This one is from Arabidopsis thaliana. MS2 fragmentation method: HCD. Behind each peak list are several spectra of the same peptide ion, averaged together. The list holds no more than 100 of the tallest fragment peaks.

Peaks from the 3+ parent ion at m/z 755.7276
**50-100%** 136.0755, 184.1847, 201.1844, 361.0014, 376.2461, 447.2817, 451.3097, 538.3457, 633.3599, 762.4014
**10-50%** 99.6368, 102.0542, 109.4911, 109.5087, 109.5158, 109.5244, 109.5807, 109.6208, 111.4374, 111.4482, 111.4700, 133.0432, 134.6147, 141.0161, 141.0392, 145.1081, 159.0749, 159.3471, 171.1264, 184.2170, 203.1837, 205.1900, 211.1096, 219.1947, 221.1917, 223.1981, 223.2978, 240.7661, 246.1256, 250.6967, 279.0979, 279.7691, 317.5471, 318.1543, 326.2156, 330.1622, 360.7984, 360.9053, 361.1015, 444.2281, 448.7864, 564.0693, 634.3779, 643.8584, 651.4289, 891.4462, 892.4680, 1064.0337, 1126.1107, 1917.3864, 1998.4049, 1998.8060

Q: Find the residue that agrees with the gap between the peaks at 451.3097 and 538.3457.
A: Peak-to-peak difference 87.0360; matches serine (S), residue mass 87.0320.

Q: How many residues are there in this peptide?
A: 14 amino acid residues.

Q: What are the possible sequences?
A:
* [iTRAQ8plex]-AAWEEYDATC[Carbamidomethyl]LISK[iTRAQ8plex]	almost certain

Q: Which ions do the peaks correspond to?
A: 102.0542 -> imm. E; 133.0432 -> imm. C(cam); 136.0755 -> imm. Y; 326.2156 -> y3²⁺; 376.2461 -> b1; 447.2817 -> b2; 451.3097 -> y1; 538.3457 -> y2; 633.3599 -> b3; 651.4289 -> y3; 762.4014 -> b4; 891.4462 -> b5

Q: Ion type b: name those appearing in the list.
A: b1, b2, b3, b4 and b5.

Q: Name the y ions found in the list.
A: y1, y2 and y3.

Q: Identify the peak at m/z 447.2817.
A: That peak, m/z 447.2817, is b2: the first 2 residues (AA), charge 1+.

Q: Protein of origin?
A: S-formylglutathione hydrolase (SFGH, Q8LAS8), residues 200 to 213.